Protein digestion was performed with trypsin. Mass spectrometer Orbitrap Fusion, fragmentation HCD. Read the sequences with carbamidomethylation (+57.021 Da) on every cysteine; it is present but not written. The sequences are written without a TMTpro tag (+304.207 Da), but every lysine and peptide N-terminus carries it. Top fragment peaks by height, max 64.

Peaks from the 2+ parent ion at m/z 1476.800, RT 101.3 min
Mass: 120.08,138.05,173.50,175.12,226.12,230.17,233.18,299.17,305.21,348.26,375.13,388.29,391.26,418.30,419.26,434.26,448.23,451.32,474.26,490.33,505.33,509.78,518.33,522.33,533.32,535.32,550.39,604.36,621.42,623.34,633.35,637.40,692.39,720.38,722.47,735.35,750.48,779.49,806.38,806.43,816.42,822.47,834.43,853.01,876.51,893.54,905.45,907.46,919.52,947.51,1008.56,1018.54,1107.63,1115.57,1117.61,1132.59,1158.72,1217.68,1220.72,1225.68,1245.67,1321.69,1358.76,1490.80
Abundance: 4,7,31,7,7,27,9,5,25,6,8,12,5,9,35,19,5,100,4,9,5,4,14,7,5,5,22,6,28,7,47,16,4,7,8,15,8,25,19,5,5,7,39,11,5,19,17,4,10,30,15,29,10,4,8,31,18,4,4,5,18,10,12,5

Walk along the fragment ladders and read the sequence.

Converting the precursor at m/z 1476.800 (2+) to neutral mass gives 2951.585 Da.

Beginning at water plus a proton (19.018), read the y ions from the C-terminus:
y1 451.32: +432.30 = K(+304.21)
y2 550.39: +99.07 = V
y3 621.42: +71.03 = A
y4 722.47: +101.05 = T
y5 779.49: +57.02 = G
y6 893.54: +114.05 = N
y7 1008.56: +115.02 = D
y8 1107.63: +99.07 = V
y9 1220.72: +113.09 = L/I
Step from the final y ion to the whole peptide (MH+): 1731.87 = a gap of unknown composition

The b series goes from the N-terminus, and its starting value is a proton (1.007):
b1 419.26: +418.25 = N with the terminal +304.21
b2 518.33: +99.07 = V
b3 633.35: +115.02 = D
b4 720.38: +87.03 = S
b5 834.43: +114.05 = N
b6 947.51: +113.08 = L/I
b7 1018.54: +71.03 = A
b8 1132.59: +114.05 = N
b9 1245.67: +113.08 = L/I
b10 1358.76: +113.09 = L/I

b 1358.76 plus y 1220.72 differs from the neutral mass plus two protons by 374.12 = a gap of unknown composition

So far the sequence reads NVDSNLANLL[gap 374.12]LVDNGTAVK, with masses in place of the unread parts. L is written for L/I.

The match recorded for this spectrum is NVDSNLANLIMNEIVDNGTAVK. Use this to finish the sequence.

The gap of 374.12 is MNE, calculated 374.126.
The peptide's calculated mass is 2951.588 Da.

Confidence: confident
Marked peaks:
m/z 451.32: y_1
m/z 550.39: y_2
m/z 621.42: y_3
m/z 722.47: y_4
m/z 779.49: y_5
m/z 893.54: y_6
m/z 1008.56: y_7
m/z 1107.63: y_8
m/z 1220.72: y_9
m/z 419.26: b_1
m/z 518.33: b_2
m/z 633.35: b_3
m/z 720.38: b_4
m/z 834.43: b_5
m/z 947.51: b_6
m/z 1018.54: b_7
m/z 1132.59: b_8
m/z 1245.67: b_9
m/z 1358.76: b_10
m/z 876.51: y_6-NH3
m/z 816.42: b_5-H2O
m/z 1115.57: b_8-NH3
m/z 391.26: a_1
m/z 490.33: a_2
m/z 692.39: a_4
m/z 806.43: a_5
m/z 919.52: a_6
m/z 1217.68: a_9
m/z 299.17: internal NLA
m/z 375.13: internal MNE
m/z 305.21: tag ion